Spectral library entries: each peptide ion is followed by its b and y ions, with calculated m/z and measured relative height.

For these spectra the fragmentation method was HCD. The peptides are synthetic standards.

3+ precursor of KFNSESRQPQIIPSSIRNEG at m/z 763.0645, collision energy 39
276.171 70 b2
319.125 20 y3
390.214 20 b3
425.214 20 b7²⁺
430.217 50 y8²⁺
475.226 60 y4
477.246 10 b4
489.244 40 b8²⁺
537.770 70 b9²⁺
588.310 80 y5
601.799 210 b10²⁺
658.341 50 b11²⁺
675.342 90 y6
693.320 10 b6
762.374 240 y7
841.453 170 y15²⁺
849.421 60 b7
859.427 999 y8
905.974 40 y16²⁺
906.984 10 b16²⁺
949.490 90 y17²⁺
972.511 180 y9
977.480 50 b8
1006.511 210 y18²⁺
1080.046 170 y19²⁺
1085.595 90 y10
1202.591 40 b10
1310.706 100 y12
1315.675 10 b11

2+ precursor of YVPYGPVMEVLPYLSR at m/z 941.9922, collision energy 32
175.119 70 y1
262.151 80 y2
263.139 170 b2
360.192 30 b3
375.235 50 y3
538.298 50 y4
580.277 30 b5
635.351 999 y5
652.358 140 y11²⁺
680.868 60 y12²⁺
748.435 549 y6
762.400 40 y13²⁺
810.926 779 y14²⁺
847.504 519 y7
860.461 30 y15²⁺
976.546 709 y8
1107.587 799 y9
1206.655 150 y10
1303.708 639 y11
1360.729 839 y12
1523.793 180 y13
1620.845 280 y14
1621.833 240 b14

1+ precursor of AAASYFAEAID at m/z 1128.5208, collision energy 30
143.081 202 b2
214.119 226 b3
464.214 428 b5
611.282 725 b6
682.320 309 b7
811.362 999 b8
882.399 369 b9

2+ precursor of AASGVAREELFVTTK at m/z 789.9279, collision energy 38
143.081 220 b2
147.113 929 y1
230.114 60 b3
248.160 949 y2
287.135 90 b4
349.208 689 y3
386.203 110 b5
436.217 100 b9²⁺
448.277 130 y4
457.241 70 b6
483.761 40 y8²⁺
492.759 50 b10²⁺
566.293 20 b11²⁺
595.345 70 y5
613.342 130 b7
675.375 20 y12²⁺
718.891 10 y13²⁺
742.384 90 b8
754.409 20 y14²⁺
871.427 899 b9
966.514 60 y8
984.511 899 b10
1122.615 20 y9
1131.579 999 b11
1193.652 30 y10
1230.648 270 b12
1331.695 110 b13
1349.742 20 y12
1432.743 20 b14
1436.774 30 y13

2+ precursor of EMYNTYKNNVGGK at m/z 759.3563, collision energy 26
204.134 210 y2
261.090 350 b2
261.156 639 y3
360.224 140 y4
474.267 110 y5
547.783 200 y10²⁺
588.310 280 y6
629.315 999 y11²⁺
694.835 220 y12²⁺
716.405 280 y7
802.308 90 b6
879.468 470 y8
980.516 310 y9
1094.559 340 y10

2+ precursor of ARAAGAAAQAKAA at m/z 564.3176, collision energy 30
161.092 40 y2
289.187 160 y3
320.680 20 b8²⁺
360.224 50 y4
370.220 30 b4
384.709 170 b9²⁺
420.228 80 b10²⁺
484.275 140 b11²⁺
488.283 10 y5
498.278 10 b6
519.794 999 b12²⁺
528.799 70 y12²⁺
569.315 50 b7
640.353 140 b8
768.411 390 b9
839.448 819 b10
967.543 60 b11

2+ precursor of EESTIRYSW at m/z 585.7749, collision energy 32
205.097 360 y1
259.092 170 b2
292.129 210 y2
413.216 20 y6²⁺
611.294 539 y4
716.357 70 b6
724.378 500 y5
825.425 360 y6
879.421 40 b7
912.457 999 y7
966.453 100 b8
1041.500 50 y8

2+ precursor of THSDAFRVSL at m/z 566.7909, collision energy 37
110.071 360 imm(H)
132.102 70 y1
219.134 70 y2
239.114 559 b2
326.146 30 b3
408.193 20 b7²⁺
441.173 10 b4
474.303 30 y4
501.244 20 b9²⁺
512.210 10 b5
516.267 110 y9²⁺
621.372 40 y5
692.409 410 y6
807.436 250 y7
894.468 999 y8

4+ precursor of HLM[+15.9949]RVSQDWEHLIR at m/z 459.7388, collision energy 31
175.119 411 y1
201.147 39 y3²⁺
251.150 450 b2
269.677 627 y4²⁺
288.203 392 y2
334.198 78 y5²⁺
401.287 999 y3
427.238 235 y6²⁺
434.727 59 b7²⁺
479.223 118 b11³⁺
480.257 39 y11³⁺
484.751 157 y7²⁺
492.240 568 b8²⁺
529.268 176 y12³⁺
538.346 783 y4
548.780 20 y8²⁺
554.287 59 b4
566.963 333 y13³⁺
585.280 235 b9²⁺
592.296 78 y9²⁺
649.801 255 b10²⁺
667.389 235 y5
718.330 78 b11²⁺
831.414 20 b13²⁺
853.468 39 y6
968.495 59 y7

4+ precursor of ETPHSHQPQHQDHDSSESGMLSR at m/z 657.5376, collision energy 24
231.098 166 b2
375.235 166 y3
506.276 83 y4
558.905 166 b14³⁺
563.297 250 y5
587.916 83 b15³⁺
604.264 333 y16³⁺
616.926 83 b16³⁺
650.329 500 y6
659.941 250 b17³⁺
688.951 166 b18³⁺
689.300 166 b6
721.647 166 y19³⁺
767.333 166 y20³⁺
779.372 166 y7
793.337 166 y14²⁺
799.684 999 y21³⁺
866.404 166 y8
905.892 250 y16²⁺
953.436 166 y9

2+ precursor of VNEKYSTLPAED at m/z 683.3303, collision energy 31
134.045 50 y1
214.119 90 b2
263.087 200 y2
334.124 100 y3
343.161 80 b3
431.177 999 y4
468.245 20 b8²⁺
471.256 50 b4
516.772 20 b9²⁺
544.261 60 y5
552.290 10 b10²⁺
634.320 60 b5
721.352 40 b6
822.399 60 b7
935.483 300 b8
1023.499 20 y9
1103.573 40 b10
1152.542 30 y10